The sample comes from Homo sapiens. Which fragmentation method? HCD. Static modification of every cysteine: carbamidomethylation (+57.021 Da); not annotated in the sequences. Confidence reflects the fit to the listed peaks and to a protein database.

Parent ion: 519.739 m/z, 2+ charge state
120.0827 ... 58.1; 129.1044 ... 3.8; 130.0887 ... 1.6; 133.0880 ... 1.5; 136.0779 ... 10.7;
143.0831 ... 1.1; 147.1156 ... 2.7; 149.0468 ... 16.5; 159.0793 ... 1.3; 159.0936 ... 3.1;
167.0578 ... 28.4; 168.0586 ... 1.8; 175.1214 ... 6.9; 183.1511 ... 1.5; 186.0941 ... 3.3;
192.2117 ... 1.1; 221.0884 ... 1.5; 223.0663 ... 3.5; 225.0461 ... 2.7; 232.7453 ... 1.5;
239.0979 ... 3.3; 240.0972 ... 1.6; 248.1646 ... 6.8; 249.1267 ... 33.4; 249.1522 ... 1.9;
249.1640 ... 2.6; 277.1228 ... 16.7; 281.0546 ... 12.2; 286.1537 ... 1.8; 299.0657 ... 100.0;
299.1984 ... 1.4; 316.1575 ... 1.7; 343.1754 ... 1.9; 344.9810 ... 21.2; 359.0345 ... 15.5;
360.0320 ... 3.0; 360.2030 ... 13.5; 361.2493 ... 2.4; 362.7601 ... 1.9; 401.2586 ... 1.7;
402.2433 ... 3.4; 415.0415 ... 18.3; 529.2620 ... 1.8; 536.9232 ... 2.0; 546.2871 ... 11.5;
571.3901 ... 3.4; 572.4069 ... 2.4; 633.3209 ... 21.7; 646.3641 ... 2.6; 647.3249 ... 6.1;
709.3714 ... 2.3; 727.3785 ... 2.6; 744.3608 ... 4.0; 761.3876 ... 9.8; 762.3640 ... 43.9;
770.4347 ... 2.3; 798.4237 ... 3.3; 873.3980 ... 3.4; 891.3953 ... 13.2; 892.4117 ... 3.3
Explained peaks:
175.12 → y1 +R
360.20 → y3 +GQ
546.29 → y4 +W
633.32 → y5 +S
762.36 → y6 +E
277.12 → b2 +FE
286.15 → y2-NH3
343.18 → y3-NH3
529.26 → y4-NH3
744.36 → y6-H2O
873.40 → y7-H2O
249.13 → a2
120.08 → imm. F
159.09 → imm. W
Match: FEESWGQR
Confidence: 0.99
Matched intensity: 40% | Bond coverage: 5 of 7 | Protein's organism: Homo sapiens | Order not fixed by the main ion series: F1-E2, G6-Q7